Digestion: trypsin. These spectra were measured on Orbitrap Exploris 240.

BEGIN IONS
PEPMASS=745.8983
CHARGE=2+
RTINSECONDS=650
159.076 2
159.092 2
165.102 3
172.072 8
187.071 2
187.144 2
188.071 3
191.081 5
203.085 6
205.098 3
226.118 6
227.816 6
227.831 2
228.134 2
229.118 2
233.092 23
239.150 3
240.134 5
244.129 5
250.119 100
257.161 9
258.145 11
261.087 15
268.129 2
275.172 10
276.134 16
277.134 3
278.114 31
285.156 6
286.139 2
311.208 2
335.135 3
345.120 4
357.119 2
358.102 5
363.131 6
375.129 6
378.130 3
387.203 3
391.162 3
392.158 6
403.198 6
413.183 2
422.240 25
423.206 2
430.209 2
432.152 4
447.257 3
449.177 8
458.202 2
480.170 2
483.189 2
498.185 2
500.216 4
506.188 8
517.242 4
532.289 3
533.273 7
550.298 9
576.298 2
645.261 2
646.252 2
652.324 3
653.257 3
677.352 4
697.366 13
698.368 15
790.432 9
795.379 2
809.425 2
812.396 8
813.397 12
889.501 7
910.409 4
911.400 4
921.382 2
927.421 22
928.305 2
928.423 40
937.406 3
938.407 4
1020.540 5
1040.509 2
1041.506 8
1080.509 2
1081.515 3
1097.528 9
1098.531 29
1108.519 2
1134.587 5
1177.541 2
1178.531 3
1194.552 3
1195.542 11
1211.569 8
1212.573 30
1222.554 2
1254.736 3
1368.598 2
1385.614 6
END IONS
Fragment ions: 447.257 (y5) | 576.298 (y6 +E) | 677.352 (y7 +T) | 790.432 (y8 +I) | 889.501 (y9 +V) | 1020.540 (y10 +M) | 1134.587 (y11 +N) | 244.129 (b3 +AAT) | 387.203 (y8-NH3^2) | 226.118 (b3-H2O)
Top candidate: AATLNMVITETGAAK
Estimated confidence: 0.85
Precursor mass error: +0.7 ppm | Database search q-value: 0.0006 | Order taken from the database: A1-T3, T11-K15
Probable second peptide in the scan: NYNGIDDFQFQK (2+), giving 275.172 (y2) | 278.114 (b2) | 392.158 (b3) | 422.240 (y3) | 449.177 (b4) | 550.298 (y4) | 697.366 (y5) | 812.396 (y6) | 927.421 (y7) | 1040.509 (y8) | 1097.528 (y9) | 1211.569 (y10)